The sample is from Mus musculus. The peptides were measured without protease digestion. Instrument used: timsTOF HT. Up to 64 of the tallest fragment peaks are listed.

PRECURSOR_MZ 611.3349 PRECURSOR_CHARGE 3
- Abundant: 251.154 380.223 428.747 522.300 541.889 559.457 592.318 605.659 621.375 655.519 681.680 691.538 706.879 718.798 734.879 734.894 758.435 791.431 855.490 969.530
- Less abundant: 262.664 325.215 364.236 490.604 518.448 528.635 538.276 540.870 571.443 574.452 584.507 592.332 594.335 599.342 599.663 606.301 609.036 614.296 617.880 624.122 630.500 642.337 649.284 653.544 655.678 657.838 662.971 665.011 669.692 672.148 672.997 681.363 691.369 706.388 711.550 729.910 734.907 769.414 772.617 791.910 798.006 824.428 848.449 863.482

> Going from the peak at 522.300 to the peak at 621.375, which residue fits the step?
The match is valine (V): gap 99.075, residue mass 99.068.

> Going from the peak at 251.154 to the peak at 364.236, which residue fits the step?
The observed gap, 113.082, agrees with the residue mass of leucine or isoleucine (L/I), 113.084.

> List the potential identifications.
HLLGKQADNPHVALYR
Estimated confidence: very high

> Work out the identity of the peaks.
791.43 is y14++, 621.38 is y5, 605.66 is precursor-NH3+++, 522.30 is y4, 251.15 is b2, 758.44 is y6, 855.49 is y7, 734.88 is y13++, 969.53 is y8, 863.48 is b8, 642.34 is y11++, 691.37 is b13++, 364.24 is b3, 706.39 is y12++

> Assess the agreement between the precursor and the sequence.
m/z (calc) = 611.3357; error = -1.3 ppm.

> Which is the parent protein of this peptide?
Hypoxia up-regulated protein 1 (Hyou1, Q9JKR6), residues 102 to 117.

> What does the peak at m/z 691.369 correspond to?
The ion b13++ accounts for m/z 691.369: the first 13 residues (HLLGKQADNPHVA), charge 2+.